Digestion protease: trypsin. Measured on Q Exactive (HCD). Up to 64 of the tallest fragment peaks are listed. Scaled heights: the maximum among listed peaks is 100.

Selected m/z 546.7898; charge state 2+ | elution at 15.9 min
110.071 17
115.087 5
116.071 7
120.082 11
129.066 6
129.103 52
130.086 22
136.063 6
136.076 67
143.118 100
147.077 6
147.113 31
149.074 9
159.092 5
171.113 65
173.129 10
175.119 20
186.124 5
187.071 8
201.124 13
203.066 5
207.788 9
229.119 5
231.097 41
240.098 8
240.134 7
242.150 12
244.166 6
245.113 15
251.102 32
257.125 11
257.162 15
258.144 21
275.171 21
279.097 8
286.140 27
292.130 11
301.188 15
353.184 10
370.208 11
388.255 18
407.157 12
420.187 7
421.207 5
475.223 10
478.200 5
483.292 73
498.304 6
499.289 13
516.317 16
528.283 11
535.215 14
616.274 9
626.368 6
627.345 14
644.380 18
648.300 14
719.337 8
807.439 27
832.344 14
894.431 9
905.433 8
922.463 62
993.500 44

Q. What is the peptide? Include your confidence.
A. VADYQQLQK 99%

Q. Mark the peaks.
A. 129.103 = y1-H2O+, 130.086 = y1-NH3+, 136.076 = imm. Y, 143.118 = a2+, 147.113 = y1+, 171.113 = b2+, 187.071 = internal AD, 242.150 = internal QL, 251.102 = internal DY-CO, 257.125 = internal QQ, 257.162 = y2-H2O+, 258.144 = a3+, 275.171 = y2+, 279.097 = internal DY, 286.140 = b3+, 292.130 = internal YQ, 370.208 = internal QQL, 388.255 = y3+, 407.157 = internal DYQ, 420.187 = internal YQQ, 498.304 = y4-H2O+, 499.289 = y4-NH3+, 516.317 = y4+, 535.215 = internal DYQQ, 627.345 = y5-NH3+, 807.439 = y6+, 905.433 = y7-NH3+, 922.463 = y7+, 993.500 = y8+